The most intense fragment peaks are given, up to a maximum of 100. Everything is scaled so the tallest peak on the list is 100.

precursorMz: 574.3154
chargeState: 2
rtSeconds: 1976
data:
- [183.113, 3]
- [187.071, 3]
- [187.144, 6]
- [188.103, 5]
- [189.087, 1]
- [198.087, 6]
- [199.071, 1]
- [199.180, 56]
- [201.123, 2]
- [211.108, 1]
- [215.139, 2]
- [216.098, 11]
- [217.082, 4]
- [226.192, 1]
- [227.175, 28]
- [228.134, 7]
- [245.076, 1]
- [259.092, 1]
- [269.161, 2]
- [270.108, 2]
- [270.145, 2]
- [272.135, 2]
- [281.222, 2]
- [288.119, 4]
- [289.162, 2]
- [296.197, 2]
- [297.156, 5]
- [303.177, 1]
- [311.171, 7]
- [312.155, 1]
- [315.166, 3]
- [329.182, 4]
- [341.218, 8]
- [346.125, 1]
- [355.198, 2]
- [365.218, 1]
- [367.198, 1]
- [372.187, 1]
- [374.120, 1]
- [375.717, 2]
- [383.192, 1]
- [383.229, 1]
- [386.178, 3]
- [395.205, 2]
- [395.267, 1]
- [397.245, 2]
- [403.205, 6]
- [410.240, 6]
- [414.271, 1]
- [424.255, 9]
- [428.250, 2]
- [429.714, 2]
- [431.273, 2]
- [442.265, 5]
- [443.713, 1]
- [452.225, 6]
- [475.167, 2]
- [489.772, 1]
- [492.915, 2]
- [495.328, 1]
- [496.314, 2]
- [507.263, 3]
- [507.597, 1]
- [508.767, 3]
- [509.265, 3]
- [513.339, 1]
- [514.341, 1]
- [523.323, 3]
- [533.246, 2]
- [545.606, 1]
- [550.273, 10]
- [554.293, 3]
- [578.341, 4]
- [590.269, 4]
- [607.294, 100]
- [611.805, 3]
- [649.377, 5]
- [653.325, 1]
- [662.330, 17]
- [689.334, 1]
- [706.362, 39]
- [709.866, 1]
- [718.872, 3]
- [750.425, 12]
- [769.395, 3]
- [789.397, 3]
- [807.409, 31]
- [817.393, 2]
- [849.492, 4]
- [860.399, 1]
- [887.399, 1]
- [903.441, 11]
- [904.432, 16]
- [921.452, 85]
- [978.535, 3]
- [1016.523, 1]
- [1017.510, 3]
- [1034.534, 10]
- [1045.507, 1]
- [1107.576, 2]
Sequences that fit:
* ILNTVGFNNR	99%
Cleavages seen: 8 of 9; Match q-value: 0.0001; Protein: Uncharacterized protein (CTHT_0014760, G0S1T6); Protein's organism: Chaetomium thermophilum; Measured neutral mass: 1146.616 Da; Residues whose order the peaks leave open: N9-R10
Annotated peaks:
* 289.162 = y2
* 403.205 = y3
* 550.273 = y4
* 607.294 = y5
* 706.362 = y6
* 807.409 = y7
* 921.452 = y8
* 1034.534 = y9
* 227.175 = b2
* 341.218 = b3
* 442.265 = b4
* 272.135 = y2-NH3
* 386.178 = y3-NH3
* 533.246 = y4-NH3
* 590.269 = y5-NH3
* 689.334 = y6-NH3
* 789.397 = y7-H2O
* 395.205 = y7-H2O++
* 903.441 = y8-H2O
* 904.432 = y8-NH3
* 452.225 = y8-H2O++
* 1016.523 = y9-H2O
* 1017.510 = y9-NH3
* 508.767 = y9-H2O++
* 424.255 = b4-H2O
* 523.323 = b5-H2O
* 199.180 = a2
* 414.271 = a4
* 183.113 = int TV-H2O
* 188.103 = int NT-CO
* 198.087 = int NT-H2O
* 201.123 = int TV
* 216.098 = int NT
* 228.134 = int LN
* 297.156 = int NTV-H2O
* 311.171 = int LNT-H2O
* 315.166 = int NTV
* 329.182 = int LNT
* 372.187 = int NTVG
* 428.250 = int LNTV
* 509.265 = y9-H2O++ iso1
Looks chimeric with: ADTLTDEEVTAFKQR [z=3] - b2 187.071, b3 288.119, y2 303.177, y3 431.273, y4 578.341, y5 649.377, y6 750.425, y7 849.492, y8 978.535, y9 1107.576

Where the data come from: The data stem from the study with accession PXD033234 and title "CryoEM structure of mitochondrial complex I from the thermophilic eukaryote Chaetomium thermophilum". In terms of species, the sample is from Thermochaetoides thermophila. Sample details: material: purified mitochondrial complex I. The sample was digested using trypsin. The fragmentation method was HCD, and the measurements were made on Orbitrap Fusion Lumos.